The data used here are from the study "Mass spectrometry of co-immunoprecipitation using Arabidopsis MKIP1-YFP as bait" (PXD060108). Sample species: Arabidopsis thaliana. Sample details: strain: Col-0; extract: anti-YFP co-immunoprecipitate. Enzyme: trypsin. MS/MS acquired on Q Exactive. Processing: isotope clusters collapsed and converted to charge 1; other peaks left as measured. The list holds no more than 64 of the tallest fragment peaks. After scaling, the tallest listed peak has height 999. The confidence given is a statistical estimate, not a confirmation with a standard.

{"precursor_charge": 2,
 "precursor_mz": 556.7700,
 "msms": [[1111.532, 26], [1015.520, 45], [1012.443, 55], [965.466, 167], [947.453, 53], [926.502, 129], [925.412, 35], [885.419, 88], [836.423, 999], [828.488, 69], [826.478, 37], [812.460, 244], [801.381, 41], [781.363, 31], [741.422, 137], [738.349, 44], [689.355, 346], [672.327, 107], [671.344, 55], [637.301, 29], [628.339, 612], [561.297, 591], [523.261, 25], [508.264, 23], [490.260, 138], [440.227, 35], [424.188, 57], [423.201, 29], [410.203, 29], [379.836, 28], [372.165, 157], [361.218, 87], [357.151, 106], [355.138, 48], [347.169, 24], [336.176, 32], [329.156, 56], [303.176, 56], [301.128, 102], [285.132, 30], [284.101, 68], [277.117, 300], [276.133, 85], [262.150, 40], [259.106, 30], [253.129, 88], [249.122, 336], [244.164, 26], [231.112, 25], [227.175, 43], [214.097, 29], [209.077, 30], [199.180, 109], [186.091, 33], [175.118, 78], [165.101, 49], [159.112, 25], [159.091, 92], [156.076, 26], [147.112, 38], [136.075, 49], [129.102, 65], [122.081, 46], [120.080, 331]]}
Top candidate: FEFQAEVSR, 0.99
Mods: none
Molecular formula: C50H73N13O16
Precursor mass error: -3.9 ppm
Matched intensity: 55%
Bonds covered: 8 of 8
Measured neutral mass: 1111.525 Da
Fragment ions:
- 120.08: immonium F
- 175.12: y1
- 249.12: a2
- 259.11: b2-H2O
- 262.15: y2
- 276.13: internal-FQ
- 277.12: b2
- 336.18: y6-H2O(2+)
- 347.17: internal-FQA
- 361.22: y3
- 410.20: y7-NH3(2+)
- 424.19: b3
- 490.26: y4
- 561.30: y5
- 671.34: y6-H2O
- 672.33: y6-NH3
- 689.36: y6
- 836.42: y7
- 947.45: y8-H2O
- 965.47: y8